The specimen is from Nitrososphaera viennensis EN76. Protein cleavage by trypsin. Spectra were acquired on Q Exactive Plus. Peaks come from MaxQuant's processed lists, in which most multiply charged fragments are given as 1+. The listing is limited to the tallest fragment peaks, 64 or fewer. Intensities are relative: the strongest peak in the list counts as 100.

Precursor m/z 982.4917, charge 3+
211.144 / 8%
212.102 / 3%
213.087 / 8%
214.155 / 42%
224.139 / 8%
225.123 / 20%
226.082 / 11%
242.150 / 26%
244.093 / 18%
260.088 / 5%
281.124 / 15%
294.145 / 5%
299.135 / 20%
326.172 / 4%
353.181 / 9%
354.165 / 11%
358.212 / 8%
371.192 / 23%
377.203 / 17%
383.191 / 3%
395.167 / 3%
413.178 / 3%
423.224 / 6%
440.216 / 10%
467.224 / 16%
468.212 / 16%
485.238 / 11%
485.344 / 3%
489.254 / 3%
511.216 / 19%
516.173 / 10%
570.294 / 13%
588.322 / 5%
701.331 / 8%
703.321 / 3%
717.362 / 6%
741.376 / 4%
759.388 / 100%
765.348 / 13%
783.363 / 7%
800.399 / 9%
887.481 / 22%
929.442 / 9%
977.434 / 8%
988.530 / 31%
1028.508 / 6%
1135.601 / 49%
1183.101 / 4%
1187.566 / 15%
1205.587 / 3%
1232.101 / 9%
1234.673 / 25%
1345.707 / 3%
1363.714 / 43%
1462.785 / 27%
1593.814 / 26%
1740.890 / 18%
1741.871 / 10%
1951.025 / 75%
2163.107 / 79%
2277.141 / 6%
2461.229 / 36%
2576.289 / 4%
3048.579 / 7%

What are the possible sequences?
QLENPSNPDPIFMVEVFTKPGLDTEK - confident, 99%

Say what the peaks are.
211.144 (int PI), 212.102 (int NP), 213.087 (int PD), 214.155 (a2), 224.139 (b2-H2O), 225.123 (b2-NH3), 226.082 (int EN-H2O), 242.150 (b2), 244.093 (int EN), 281.124 (int NPS-H2O), 299.135 (int NPS), 326.172 (int DPI), 353.181 (b3-H2O), 354.165 (b3-NH3), 358.212 (int PIF), 371.192 (b3), 377.203 (y3), 383.191 (int PGLD), 413.178 (int NPSN), 423.224 (int PDPI), 467.224 (b4-H2O), 468.212 (b4-NH3), 485.238 (b4), 489.254 (int PIFM), 511.216 (int PSNPD), 570.294 (int PDPIF), 588.322 (int PIFMV), 701.331 (int PDPIFM), 717.362 (int PIFMVE), 741.376 (y7-H2O), 759.388 (y7), 765.348 (b7-H2O), 783.363 (b7), 887.481 (y8), 977.434 (b9-H2O), 988.530 (y9), 1135.601 (y10), 1187.566 (b11-H2O), 1205.587 (b11), 1234.673 (y11), 1345.707 (y12-H2O), 1363.714 (y12), 1462.785 (y13), 1593.814 (y14), 1740.890 (y15), 1951.025 (y17), 2163.107 (y19), 2277.141 (y20), 2461.229 (y22)

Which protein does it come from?
Carboxypeptidase regulatory-like domain-containing protein (NVIE_014210, A0A060HQ32), residues 38 to 63.

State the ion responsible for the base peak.
m/z 759.388 = y7; the last 7 residues (PGLDTEK), charge 1+.

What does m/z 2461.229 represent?
mz=2461.229; ion=y22; description=the last 22 residues (PSNPDPIFMVEVFTKPGLDTEK), charge 1+

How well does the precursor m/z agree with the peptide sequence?
By calculation the m/z is 982.4916, which means an error of +0.2 ppm.